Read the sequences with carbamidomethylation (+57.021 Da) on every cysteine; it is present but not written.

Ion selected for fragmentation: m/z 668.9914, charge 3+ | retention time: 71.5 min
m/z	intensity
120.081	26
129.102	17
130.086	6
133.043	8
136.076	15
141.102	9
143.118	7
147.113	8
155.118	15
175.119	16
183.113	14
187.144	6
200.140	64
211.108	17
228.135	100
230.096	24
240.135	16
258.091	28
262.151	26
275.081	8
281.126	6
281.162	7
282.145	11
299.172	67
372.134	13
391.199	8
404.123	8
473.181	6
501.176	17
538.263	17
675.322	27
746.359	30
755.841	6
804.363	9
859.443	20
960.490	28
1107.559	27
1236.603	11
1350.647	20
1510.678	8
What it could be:
  NLAVPCNEFTLAHFESR (prob. 99%)
Calculated mass: 2003.9523 Da
Precursor mass error: +0.0 ppm
Intensity explained: 83%
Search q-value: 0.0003
Protein: Large ribosomal subunit protein bL9 (rplI, Q73M35)
Position in protein: 34-50
Taxon: Treponema denticola
Order taken from the database: N1-L2, F14-E15
Fragment annotation: 175.119 is y1 | 262.151 is y2 | 538.263 is y4 | 675.322 is y5 | 746.359 is y6 | 859.443 is y7 | 960.490 is y8 | 1107.559 is y9 | 1236.603 is y10 | 1350.647 is y11 | 1510.678 is y12 | 755.841 is y12++ | 804.363 is y13++ | 228.135 is b2 | 299.172 is b3 | 211.108 is b2-NH3 | 281.162 is b3-H2O | 282.145 is b3-NH3 | 200.140 is a2 | 230.096 is PC-CO internal | 258.091 is PC internal | 275.081 is CN internal | 372.134 is PCN internal | 404.123 is CNE internal | 501.176 is PCNE internal | 120.081 is Imm-F | 133.043 is Imm-C(cam)

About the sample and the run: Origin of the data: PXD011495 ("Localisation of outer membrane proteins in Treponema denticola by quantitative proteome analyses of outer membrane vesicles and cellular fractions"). Source organism: Treponema denticola ATCC 35405. Conditions of this sample: strain: ATCC 35405. Protein digestion was performed with trypsin. Instrument: Q Exactive; fragmentation: HCD.